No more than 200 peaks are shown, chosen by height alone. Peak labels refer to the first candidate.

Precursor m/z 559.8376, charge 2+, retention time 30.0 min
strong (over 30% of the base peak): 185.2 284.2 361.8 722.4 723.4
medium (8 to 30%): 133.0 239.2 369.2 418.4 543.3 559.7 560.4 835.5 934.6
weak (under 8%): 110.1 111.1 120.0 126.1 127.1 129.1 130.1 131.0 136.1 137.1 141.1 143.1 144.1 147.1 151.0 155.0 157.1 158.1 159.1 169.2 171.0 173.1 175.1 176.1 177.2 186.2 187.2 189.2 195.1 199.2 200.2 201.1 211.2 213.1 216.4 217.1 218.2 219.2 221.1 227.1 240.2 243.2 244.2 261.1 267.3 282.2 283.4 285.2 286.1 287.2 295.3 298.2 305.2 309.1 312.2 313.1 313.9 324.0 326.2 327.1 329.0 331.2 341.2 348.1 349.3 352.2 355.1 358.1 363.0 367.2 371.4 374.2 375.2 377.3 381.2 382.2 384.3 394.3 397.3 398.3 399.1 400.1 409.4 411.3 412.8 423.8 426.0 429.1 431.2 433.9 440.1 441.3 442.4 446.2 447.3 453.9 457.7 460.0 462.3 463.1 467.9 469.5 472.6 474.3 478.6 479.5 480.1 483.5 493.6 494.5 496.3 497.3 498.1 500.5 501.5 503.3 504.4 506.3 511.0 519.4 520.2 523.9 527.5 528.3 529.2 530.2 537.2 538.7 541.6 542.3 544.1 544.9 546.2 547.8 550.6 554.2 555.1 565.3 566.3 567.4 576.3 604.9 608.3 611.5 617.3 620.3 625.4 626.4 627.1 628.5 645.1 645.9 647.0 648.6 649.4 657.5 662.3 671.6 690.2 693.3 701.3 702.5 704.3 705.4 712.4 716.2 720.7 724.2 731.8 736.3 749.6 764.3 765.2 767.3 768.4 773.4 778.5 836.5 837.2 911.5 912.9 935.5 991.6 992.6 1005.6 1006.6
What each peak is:
175.1,y1 +R
312.2,y2 +H
441.3,y3 +E
554.2,y4 +L
625.4,y5 +A
722.4,y6 +P
361.8,y6^2+
835.5,y7 +L
418.4,y7^2+
934.6,y8 +V
467.9,y8^2+
503.3,y9^2+ +A
185.2,b2 +LA
284.2,b3 +V
397.3,b4 +L
705.4,y6-NH3
369.2,a4
398.3,b4 isotope
626.4,y5 isotope
723.4,y6 isotope
836.5,y7 isotope
935.5,y8 isotope
Putative peptide: LAVLPALEHR (prob. 99%)
Modifications: none | Formula: C51H87N15O13 | Calculated monoisotopic mass: 1117.6608 Da | Mass error: -0.1 ppm | Intensity explained: 53% | Cleavages seen: 9 of 9 | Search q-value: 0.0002 | Neutral mass: 1117.661 Da | Residues the ladder does not order: none

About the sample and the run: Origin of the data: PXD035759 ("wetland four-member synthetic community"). Experimental condition: organism: Ruminiclostridium cellulolyticum + Desulfovibrio vulgaris + Methanospirillum hungatei + Methanosaeta concilii; strain: H10 + Hildenborough + JF-1 + GP6; material: cells (quad-culture cell pellet); medium: modified VM medium with 10 g/L cellulose. Protein digestion was performed with trypsin. Fragmentation was carried out by HCD, with LTQ Orbitrap Elite as the instrument. Expect fragment mass errors of up to 0.5 m/z.